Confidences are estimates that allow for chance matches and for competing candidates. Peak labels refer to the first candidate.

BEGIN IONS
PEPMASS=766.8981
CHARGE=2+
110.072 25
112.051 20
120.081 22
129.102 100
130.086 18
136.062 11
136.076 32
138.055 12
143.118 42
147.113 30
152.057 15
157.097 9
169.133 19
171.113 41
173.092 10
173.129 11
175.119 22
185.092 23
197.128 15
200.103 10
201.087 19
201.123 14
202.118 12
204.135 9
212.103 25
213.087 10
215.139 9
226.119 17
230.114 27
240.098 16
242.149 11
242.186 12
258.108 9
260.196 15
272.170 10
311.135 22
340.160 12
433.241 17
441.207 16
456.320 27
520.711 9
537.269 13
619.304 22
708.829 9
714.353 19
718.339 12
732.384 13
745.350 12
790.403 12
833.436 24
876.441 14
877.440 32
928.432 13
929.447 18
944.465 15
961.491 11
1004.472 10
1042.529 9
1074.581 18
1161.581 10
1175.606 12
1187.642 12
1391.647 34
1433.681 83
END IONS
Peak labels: 147.113 y1, 433.241 y4, 619.304 y6, 732.384 y7, 833.436 y8, 961.491 y9, 1074.581 y10, 230.114 b2, 129.102 y1-H2O, 130.086 y1-NH3, 944.465 y9-NH3, 212.103 b2-H2O, 340.160 b3-H2O, 441.207 b4-H2O, 202.118 a2, 240.098 int GEA-H2O, 258.108 int GEA
Likeliest peptide: [Carbamidomethyl]-ATQTLQTLGEAQSK (likely)
Observed mass: 1531.782 Da

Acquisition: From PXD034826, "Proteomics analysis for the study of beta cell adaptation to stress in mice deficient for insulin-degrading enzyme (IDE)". Sample: Mus musculus. Recorded for this sample: strain: NOD; material: pancreatic islets. Peptides were produced with trypsin as the protease. MS instrument: timsTOF. The peak lists were processed by MaxQuant, which moves fragments of known charge to their 1+ m/z.